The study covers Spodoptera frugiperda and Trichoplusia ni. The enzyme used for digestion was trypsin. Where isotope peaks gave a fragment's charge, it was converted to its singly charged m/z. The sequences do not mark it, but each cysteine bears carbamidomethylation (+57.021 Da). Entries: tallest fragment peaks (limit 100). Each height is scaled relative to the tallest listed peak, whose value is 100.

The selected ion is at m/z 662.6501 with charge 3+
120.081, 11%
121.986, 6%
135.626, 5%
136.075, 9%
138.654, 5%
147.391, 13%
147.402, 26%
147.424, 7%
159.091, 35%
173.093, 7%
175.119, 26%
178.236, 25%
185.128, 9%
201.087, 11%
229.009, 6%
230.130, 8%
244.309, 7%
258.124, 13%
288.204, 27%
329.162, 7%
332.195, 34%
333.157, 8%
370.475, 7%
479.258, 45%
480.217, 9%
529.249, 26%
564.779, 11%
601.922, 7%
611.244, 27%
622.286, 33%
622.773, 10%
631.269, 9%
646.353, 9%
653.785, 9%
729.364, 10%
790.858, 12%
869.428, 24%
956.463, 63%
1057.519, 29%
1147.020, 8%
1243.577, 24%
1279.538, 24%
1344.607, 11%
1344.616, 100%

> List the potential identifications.
EAAWAITN(deam)ATSGGSHDQIR (almost certain)

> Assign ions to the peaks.
imm(W): 159.091
a2: 173.093
y1: 175.119
int. AI: 185.128
b2: 201.087
int. AW-CO: 230.130
int. AW: 258.124
y2: 288.204
int. AAW: 329.162
b5: 529.249
y11²⁺: 564.779
y12²⁺: 622.286
y14²⁺: 729.364
y8: 869.428
y9: 956.463
y10: 1057.519
y12: 1243.577
y13: 1344.616